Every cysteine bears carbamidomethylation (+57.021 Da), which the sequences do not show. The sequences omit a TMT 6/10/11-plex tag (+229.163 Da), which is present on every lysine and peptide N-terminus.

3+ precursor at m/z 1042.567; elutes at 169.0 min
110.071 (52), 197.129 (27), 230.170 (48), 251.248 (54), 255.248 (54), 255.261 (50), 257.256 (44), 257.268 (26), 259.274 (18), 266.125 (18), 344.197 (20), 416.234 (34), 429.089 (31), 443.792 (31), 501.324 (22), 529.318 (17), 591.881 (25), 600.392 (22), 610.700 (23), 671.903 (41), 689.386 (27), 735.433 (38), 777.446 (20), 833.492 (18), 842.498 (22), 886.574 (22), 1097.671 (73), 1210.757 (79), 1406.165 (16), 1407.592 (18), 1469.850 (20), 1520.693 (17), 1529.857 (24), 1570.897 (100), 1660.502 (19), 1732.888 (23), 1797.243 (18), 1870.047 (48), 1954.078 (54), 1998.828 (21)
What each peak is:
m/z 110.071: imm(H)
m/z 197.129: PV internal
m/z 230.170: tag ion
m/z 266.125: HAG internal
m/z 344.197: PVF internal
m/z 416.234: b2
m/z 443.792: b4++
m/z 501.324: a3
m/z 529.318: b3
m/z 735.433: b9++
m/z 777.446: b10-NH3++
m/z 833.492: b11-H2O++
m/z 842.498: b11++
m/z 886.574: b4
m/z 1097.671: b6
m/z 1210.757: b7
m/z 1469.850: b9
m/z 1570.897: b10
m/z 1870.047: b13
m/z 1954.078: b14-NH3
Match: DAIKPNLMQTLEGTPVFVHAGPFAN
Match probability: 90%
Modifications: only the fixed ones; Molecular formula: C137[13C]8H227N33[15N]2O39S; Monoisotopic mass: 3124.6785 Da; Explained intensity: 57%; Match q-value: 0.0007; Specificity: one end was not made by the enzyme; Order not shown by the fragments: D1-A2, P5-N6, M8-Q9, E12-G13, T14-N25

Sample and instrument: Material from Cyprinodon variegatus was analysed. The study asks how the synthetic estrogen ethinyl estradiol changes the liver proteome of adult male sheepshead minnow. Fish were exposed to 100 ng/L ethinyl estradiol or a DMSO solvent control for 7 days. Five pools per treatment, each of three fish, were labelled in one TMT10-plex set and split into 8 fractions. Experimental condition: run type: fraction series; material: liver; sex: male; TMT mix: 5 ethinyl estradiol 100 ng/L pools and 5 solvent control (DMSO) pools; time: 7 days exposure. The enzyme used for digestion was trypsin. Run on LTQ Orbitrap Elite.